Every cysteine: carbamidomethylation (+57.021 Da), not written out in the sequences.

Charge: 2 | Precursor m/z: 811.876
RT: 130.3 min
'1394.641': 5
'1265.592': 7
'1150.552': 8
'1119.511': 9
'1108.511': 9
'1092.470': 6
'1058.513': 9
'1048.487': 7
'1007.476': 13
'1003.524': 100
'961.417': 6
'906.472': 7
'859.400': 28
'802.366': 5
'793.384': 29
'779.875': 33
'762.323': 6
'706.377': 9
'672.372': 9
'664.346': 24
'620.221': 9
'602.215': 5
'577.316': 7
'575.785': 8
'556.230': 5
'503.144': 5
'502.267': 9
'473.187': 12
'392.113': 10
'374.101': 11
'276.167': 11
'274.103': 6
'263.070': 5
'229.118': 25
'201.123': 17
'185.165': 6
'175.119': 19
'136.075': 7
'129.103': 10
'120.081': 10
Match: VEEDM(+15.99)PIESGMLTR
Certainty: 99%
Other possibilities: none
Chemical formula: C66H111N17O26S2 | Calculated mass: 1621.7328 Da | Backbone bonds with an ion: 10 of 13 | Measured neutral mass: 1621.737 Da
Fragment matches:
mz,ion
175.119,y1
201.123,a2
229.118,b2
263.070,internal-DM(+15.99)
274.103,internal-ESG
276.167,y2
374.101,internal-EDM(+15.99)-18
392.113,internal-EDM(+15.99)
473.187,b4
502.267,y9^2+
575.785,y10^2+
577.316,y5
602.215,b5-18
620.221,b5
664.346,y6
779.875,p-64^2+
793.384,y7
906.472,y8
1003.524,y9
1150.552,y10
1265.592,y11
1394.641,y12

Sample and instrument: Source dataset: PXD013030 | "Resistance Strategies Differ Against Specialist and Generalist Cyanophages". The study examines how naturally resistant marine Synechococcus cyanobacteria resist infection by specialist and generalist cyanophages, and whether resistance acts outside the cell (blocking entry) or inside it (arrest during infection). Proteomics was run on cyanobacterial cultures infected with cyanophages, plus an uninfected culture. Experimental condition: organism: Synechococcus; treatment: cyanophage infection. The digestion used trypsin. Spectra were acquired by HCD fragmentation; the instrument was Q Exactive.